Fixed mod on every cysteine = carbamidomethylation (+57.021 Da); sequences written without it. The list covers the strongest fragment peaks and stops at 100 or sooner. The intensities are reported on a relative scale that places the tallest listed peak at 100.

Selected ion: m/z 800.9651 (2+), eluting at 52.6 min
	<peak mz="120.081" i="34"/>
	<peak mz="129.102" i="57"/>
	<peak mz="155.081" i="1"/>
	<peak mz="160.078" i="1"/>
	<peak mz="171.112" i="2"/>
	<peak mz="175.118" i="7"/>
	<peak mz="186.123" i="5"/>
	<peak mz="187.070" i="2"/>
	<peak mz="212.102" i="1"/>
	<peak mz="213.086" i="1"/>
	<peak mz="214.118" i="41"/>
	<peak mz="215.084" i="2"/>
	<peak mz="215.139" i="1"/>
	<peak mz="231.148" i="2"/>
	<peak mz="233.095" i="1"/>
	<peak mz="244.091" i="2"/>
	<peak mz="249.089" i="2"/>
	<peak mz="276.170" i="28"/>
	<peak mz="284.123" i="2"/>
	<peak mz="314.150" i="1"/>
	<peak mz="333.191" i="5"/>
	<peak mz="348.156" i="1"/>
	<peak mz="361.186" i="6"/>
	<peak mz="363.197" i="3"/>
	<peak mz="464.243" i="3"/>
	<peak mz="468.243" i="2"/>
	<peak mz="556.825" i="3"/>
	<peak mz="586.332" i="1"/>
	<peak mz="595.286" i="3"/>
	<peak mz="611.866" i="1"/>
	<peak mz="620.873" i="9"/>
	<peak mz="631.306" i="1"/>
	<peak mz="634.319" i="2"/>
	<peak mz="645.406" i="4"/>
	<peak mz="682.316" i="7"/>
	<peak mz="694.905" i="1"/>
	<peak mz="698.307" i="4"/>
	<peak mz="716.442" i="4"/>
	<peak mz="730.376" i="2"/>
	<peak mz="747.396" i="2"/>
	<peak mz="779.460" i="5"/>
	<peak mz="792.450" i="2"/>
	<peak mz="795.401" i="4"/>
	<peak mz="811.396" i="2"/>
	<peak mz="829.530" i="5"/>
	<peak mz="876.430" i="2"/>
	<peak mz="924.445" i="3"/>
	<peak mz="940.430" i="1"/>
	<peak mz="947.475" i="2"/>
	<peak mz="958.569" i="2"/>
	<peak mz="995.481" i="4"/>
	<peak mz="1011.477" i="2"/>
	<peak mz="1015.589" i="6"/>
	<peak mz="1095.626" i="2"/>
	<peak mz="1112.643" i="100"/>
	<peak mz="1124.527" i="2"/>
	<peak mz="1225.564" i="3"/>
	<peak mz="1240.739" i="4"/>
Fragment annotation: 120.081 immonium F, 155.081 int PG, 175.118 y1, 186.123 a2, 187.070 int GE, 214.118 b2, 276.170 int FK, 284.123 int PGE, 333.191 a3, 361.186 b3, 468.243 int PGEIA, 556.825 y10 2+, 586.332 b5, 611.866 y11-H2O 2+, 620.873 y11 2+, 645.406 y5, 716.442 y6, 792.450 precursor-NH3 2+, 829.530 y7, 958.569 y8, 1015.589 y9, 1095.626 y10-NH3, 1112.643 y10, 1240.739 y11
Interpretation: (+43.01)-GLFKPGEIAPLLFR, 99%
Calculated monoisotopic mass: 1599.9137 Da
Precursor error: +1.2 ppm
Backbone bonds with an ion: 9 of 13
Organism: Homo sapiens
Measured neutral mass: 1599.916 Da

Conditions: The specimen is from Homo sapiens. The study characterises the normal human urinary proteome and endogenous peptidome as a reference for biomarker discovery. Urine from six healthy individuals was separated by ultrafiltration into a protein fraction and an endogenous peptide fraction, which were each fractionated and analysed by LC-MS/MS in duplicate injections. Sample details: material: urine; clinical group: healthy; extract: protein fraction (ultrafiltration retentate, digested); fraction: fraction 3-5; method: LC-MS/MS, Q Exactive. The method of fragmentation was HCD.